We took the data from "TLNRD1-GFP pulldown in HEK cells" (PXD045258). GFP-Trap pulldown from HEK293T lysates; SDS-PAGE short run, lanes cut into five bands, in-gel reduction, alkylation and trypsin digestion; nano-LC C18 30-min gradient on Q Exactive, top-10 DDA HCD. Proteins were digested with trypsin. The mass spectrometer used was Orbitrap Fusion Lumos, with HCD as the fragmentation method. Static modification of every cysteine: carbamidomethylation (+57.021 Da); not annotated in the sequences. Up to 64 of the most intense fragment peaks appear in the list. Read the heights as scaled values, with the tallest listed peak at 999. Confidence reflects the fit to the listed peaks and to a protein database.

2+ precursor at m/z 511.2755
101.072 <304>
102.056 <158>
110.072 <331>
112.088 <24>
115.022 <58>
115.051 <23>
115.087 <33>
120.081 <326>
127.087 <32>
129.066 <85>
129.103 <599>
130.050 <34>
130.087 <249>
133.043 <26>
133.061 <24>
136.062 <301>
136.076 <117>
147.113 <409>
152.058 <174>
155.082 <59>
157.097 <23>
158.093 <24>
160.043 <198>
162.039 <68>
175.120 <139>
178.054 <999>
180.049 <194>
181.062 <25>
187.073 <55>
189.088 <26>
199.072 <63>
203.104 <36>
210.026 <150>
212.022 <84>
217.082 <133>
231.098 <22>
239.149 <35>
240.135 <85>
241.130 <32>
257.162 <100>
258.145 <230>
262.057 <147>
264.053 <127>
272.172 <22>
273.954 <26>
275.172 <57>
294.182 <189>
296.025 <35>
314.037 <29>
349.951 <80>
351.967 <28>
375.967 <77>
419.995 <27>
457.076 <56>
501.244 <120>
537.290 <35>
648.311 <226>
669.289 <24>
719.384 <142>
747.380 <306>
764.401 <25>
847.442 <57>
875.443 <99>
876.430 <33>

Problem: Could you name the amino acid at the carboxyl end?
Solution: It is lysine (K).

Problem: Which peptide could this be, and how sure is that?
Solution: TRNEFVQK
Confidence: 0.98
Lower-ranked matches: none in contention

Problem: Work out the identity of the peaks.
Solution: 101.072: imm Q, 102.056: imm E, 112.088: imm R-NH3, 120.081: imm F, 129.103: y1-H2O, 130.087: y1-NH3, 147.113: y1, 241.130: b2-NH3, 257.162: y2-H2O, 258.145: y2-NH3, 275.172: y2, 501.244: b4, 648.311: b5, 719.384: a6, 747.380: b6, 764.401: y6, 847.442: a7, 875.443: b7

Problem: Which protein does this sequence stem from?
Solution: Protein polybromo-1 (PBRM1, Q86U86), residues 147 to 154.

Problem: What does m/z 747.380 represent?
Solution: Assignment for m/z 747.380: b6, i.e. the first 6 residues (TRNEFV), charge 1+.